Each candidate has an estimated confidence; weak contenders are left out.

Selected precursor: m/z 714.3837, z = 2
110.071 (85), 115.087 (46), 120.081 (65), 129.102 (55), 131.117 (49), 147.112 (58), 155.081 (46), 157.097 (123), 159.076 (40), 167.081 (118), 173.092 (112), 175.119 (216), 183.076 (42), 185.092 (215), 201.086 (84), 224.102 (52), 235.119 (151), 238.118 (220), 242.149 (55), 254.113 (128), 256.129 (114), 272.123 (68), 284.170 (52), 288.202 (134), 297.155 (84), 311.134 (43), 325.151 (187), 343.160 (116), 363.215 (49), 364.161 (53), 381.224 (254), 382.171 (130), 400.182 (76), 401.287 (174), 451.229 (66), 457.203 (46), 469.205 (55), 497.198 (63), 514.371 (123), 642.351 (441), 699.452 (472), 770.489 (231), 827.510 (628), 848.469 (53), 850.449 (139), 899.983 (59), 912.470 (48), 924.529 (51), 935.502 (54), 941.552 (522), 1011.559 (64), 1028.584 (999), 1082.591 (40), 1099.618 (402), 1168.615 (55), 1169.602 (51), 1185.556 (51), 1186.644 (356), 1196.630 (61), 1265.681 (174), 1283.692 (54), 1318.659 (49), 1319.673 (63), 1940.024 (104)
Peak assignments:
y1 +R 175.12
y2 +L 288.20
y3 +L 401.29
y4 +I 514.37
y6 +GQ 699.45
y7 +A 770.49
y8 +G 827.51
y9 +N 941.55
y10 +S 1028.58
y11 +A 1099.62
y12 +S 1186.64
y13^2 +P 642.35
b5 400.18
y9-17 924.53
y10-17 1011.56
y11-17 1082.59
b3-18 224.10
b4-18 311.13
b5-18 382.17
b6-18 469.21
int. SP-28 157.10
int. SA 159.08
int. SP-18 167.08
int. SP 185.09
int. PSA-18 238.12
int. QI 242.15
int. SPS-18 254.11
int. PSA 256.13
int. SPS 272.12
int. SPSA 343.16
int. PSASN 457.20
Candidates: {"GSPSASNGAGQILLR": 0.99}
Mods: none | Formula: C59H102N20O21 | Precursor mass error: +0.0 ppm | Explained intensity: 71% | Organism: Sordaria macrospora | Neutral mass: 1426.753 Da

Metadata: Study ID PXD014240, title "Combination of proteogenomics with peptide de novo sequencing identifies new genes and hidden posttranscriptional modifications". Species sampled: Sordaria macrospora. Proteogenomics study refining the genome annotation of the model fungus Sordaria macrospora by combining database searches, six-frame translation and de novo peptide sequencing. Wild-type mycelium was grown in different media (BMM, CM, SWG) and for different times (2 to 7 days) to cover developmental and physiological states, including detection of A-to-I RNA editing events. Experimental condition: strain: R19027 (wild type); genotype: wild type; genome: PRJNA391581; material: mycelium; time: 7 days; medium: BMM liquid medium; method: trypsin digestion, pH 8. enzyme=trypsin.